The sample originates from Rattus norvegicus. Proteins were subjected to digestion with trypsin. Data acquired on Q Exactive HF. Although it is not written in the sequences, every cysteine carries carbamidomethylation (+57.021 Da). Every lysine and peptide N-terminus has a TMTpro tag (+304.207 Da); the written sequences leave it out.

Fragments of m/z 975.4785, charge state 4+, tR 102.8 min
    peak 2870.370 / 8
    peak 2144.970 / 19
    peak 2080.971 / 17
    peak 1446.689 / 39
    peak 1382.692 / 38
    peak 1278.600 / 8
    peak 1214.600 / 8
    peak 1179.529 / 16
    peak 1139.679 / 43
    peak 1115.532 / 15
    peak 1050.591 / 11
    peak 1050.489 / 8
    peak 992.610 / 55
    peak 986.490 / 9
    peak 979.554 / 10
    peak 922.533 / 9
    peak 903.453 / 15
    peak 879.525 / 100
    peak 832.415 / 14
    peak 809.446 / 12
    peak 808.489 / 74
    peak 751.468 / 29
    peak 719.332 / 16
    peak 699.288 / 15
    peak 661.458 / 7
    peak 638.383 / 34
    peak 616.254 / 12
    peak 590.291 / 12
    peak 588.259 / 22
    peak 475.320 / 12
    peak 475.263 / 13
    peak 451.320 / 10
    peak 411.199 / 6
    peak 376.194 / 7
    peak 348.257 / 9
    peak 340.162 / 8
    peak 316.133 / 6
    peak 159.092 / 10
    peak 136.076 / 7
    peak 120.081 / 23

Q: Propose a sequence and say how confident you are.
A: AVYIGALFPMSGGWPGGQACQPAVEM(ox)ALEDVNSR
Assignment confidence: 99%

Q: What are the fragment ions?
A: {"879.53": "b6", "808.49": "b5", "992.61": "b7", "1139.68": "b8", "1446.69": "y13", "1382.69": "y13-CH4SO", "638.38": "b3", "751.47": "b4", "120.08": "immonium F", "2144.97": "y20", "2080.97": "y20-CH4SO", "719.33": "y6", "1179.53": "y10", "903.45": "y8", "1115.53": "y10-CH4SO", "832.42": "y7", "475.26": "y4", "590.29": "y5", "475.32": "b2", "616.25": "int PMSGGW", "159.09": "immonium W", "348.26": "a1", "986.49": "y9-CH4SO", "340.16": "int PGGQ", "1278.60": "y11", "1050.49": "y9", "1214.60": "y11-CH4SO", "376.19": "y3", "136.08": "immonium Y", "411.20": "int PGGQA", "316.13": "int PMS"}

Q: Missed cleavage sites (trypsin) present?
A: Count: 0.